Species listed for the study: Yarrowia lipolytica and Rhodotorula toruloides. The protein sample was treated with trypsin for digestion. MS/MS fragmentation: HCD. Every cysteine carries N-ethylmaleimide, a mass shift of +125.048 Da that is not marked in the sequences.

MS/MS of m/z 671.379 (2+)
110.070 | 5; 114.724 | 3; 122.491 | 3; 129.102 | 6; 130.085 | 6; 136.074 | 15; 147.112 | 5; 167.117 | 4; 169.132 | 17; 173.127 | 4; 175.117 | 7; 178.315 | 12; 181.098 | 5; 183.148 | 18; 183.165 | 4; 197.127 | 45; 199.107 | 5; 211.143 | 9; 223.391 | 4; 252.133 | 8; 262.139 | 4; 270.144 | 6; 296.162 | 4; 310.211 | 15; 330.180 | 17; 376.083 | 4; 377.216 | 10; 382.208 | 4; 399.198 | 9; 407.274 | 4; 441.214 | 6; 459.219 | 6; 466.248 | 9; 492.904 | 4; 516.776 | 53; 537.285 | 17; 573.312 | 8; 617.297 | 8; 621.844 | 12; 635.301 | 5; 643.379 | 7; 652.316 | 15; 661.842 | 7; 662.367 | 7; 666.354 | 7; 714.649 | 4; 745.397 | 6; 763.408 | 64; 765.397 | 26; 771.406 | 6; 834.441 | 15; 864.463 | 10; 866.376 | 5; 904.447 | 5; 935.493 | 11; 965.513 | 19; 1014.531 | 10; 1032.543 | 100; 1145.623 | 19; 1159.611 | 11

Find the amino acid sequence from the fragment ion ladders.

The uncharged mass of the precursor at m/z 671.379 (2+) is 1340.743 Da.

In the y series, reading runs from the C-terminus and begins at water plus a proton (19.018):
y1 147.112: +128.094 = K
y2 262.139: +115.027 = D
y3 399.198: +137.059 = H
y(n) 666.354: +267.156 = a gap, not read here
y(n) 763.408: +97.054 = P
y(n) 834.441: +71.033 = A
y(n) 935.493: +101.052 = T
y(n) 1032.543: +97.050 = P
y(n) 1145.623: +113.080 = L/I
Delta mass, final y ion to intact peptide (MH+): 196.13 = a gap, perhaps P + V

b series | from N-terminus | start H+ (1.007):
b2 197.127: +196.120 = a gap, perhaps P + V
b3 310.211: +113.084 = L/I

So far the sequence reads <196.120>LPTAP<267.156>HDK, with masses in place of the unread parts. L = Leu or Ile.

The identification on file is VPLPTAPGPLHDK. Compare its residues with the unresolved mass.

196.120: VP, 196.121 by calculation
267.156: GPL, 267.158 by calculation
Peptide mass: 1340.745 Da (calculated).

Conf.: 0.99
Fragment assignments: {"147.112": "y1", "262.139": "y2", "399.198": "y3", "666.354": "y6", "763.408": "y7", "382.208": "y7++", "834.441": "y8", "935.493": "y9", "1032.543": "y10", "516.776": "y10++", "1145.623": "y11", "573.312": "y11++", "621.844": "y12++", "197.127": "b2", "310.211": "b3", "129.102": "y1-H2O", "130.085": "y1-NH3", "745.397": "y7-H2O", "1014.531": "y10-H2O", "169.132": "a2", "662.367": "prec-H2O++", "181.098": "int(PT-H2O)", "183.148": "int(PL-CO)", "199.107": "int(PT)", "211.143": "int(PL)", "252.133": "int(PGP)", "270.144": "int(PTA)", "617.297": "int(PGPLHD)", "110.070": "H immonium"}